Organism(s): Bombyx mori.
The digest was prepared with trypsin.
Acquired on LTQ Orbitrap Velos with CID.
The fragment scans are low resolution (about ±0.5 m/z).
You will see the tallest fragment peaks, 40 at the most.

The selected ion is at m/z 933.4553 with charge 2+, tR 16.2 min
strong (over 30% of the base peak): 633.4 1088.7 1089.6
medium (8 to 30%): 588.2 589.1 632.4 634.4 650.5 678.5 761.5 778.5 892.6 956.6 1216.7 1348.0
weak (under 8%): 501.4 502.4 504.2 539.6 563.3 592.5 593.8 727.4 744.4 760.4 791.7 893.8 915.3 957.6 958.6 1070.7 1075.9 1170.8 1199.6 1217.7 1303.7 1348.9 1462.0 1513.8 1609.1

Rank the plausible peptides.
QEFNMQPVTLDLDTSK [very strong, 99%]

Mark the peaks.
563.3 y5
678.5 y6
892.6 y8
1088.7 y10
1216.7 y11
1348.0 y12
1462.0 y13
1609.1 y14
650.5 b5
778.5 b6
1303.7 b11
1070.7 y10-H2O
501.4 b4-H2O
502.4 b4-NH3
632.4 b5-H2O
633.4 b5-NH3
760.4 b6-H2O
761.5 b6-NH3
956.6 b8-H2O
1170.8 b10-H2O
1513.8 b13-H2O
634.4 b5-NH3 M+1
893.8 y8 M+1
1089.6 y10 M+1
1217.7 y11 M+1
1348.9 y12 M+1

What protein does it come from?
Constitutive coactivator of PPAR-gamma-like protein 1 (A0A8R2DP16), residues 327 to 342 (shared; other genes: 1).

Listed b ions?
b5, b6 and b11.